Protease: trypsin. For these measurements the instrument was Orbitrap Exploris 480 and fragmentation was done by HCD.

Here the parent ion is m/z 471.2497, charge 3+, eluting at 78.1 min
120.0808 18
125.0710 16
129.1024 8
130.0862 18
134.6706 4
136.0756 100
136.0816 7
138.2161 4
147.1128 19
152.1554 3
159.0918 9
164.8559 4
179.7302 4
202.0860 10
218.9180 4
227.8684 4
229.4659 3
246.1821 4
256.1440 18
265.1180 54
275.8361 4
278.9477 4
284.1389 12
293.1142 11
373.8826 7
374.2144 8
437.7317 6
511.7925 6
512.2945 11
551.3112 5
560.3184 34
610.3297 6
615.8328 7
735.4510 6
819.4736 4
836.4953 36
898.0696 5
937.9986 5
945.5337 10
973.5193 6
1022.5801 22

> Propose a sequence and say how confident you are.
YEPWTVRFSVK (99%)

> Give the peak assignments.
imm Y = 136.08, a2 = 265.12, y7 = 836.50, y9^2 = 560.32, y8 = 1022.58, y1 = 147.11, y1-17 = 130.09, internal-PW-28 = 256.14, imm F = 120.08, internal-PW = 284.14, b2 = 293.11, imm W = 159.09, y9^3 isotope = 374.21, y1-18 = 129.10, y10-18^2 = 615.83, y9^3 = 373.88, y6 = 735.45, y8^2 = 511.79, y9-18^2 = 551.31, y7-17 = 819.47, y2 = 246.18